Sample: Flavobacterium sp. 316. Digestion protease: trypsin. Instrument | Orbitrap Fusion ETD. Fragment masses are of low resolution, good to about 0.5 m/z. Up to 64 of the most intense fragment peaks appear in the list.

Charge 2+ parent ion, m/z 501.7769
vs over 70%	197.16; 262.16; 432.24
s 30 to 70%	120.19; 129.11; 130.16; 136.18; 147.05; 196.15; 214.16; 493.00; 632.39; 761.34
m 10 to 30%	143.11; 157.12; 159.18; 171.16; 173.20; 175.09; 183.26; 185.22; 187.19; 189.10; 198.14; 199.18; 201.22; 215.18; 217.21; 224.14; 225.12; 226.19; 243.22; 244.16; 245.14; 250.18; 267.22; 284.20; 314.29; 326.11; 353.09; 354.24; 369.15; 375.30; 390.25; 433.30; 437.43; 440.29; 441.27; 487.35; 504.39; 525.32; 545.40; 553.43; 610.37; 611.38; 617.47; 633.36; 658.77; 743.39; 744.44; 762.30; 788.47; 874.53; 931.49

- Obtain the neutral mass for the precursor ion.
  Subtract 1.00728 from the m/z and multiply the result by 2: 1001.539 Da.

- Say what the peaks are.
  147.05 [y(1)], 262.16 [y(2)], 375.30 [y(3)], 432.24 [y(4)], 545.40 [y(5)], 632.39 [y(6)], 761.34 [y(7)], 874.53 [y(8)], 129.11 [y(1)-H2O], 245.14 [y(2)-NH3], 743.39 [y(7)-H2O], 224.14 [b(2)-H2O], 225.12 [b(2)-NH3], 353.09 [b(3)-H2O], 440.29 [b(4)-H2O], 610.37 [b(6)-H2O], 214.16 [a(2)], 493.00 [prec-H2O++], 433.30 [y(4) 13C], 611.38 [b(6)-H2O 13C], 633.36 [y(6) 13C], 762.30 [y(7) 13C]

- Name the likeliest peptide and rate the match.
  QLESLGLDK
Estimated probability: 99%

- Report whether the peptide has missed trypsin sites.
  None.

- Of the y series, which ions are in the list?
  y1, y2, y3, y4, y5, y6, y7 and y8.

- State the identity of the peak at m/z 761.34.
  Ion: y(7). m/z: 761.34. Corresponds to the last 7 residues (ESLGLDK), charge 1+.

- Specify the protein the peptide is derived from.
  Carboxypeptidase Q (NU08_3908, A0A444VUU4, Flavobacterium anhuiense), residues 71 to 79; the same sequence is also encoded elsewhere (other genes: 1).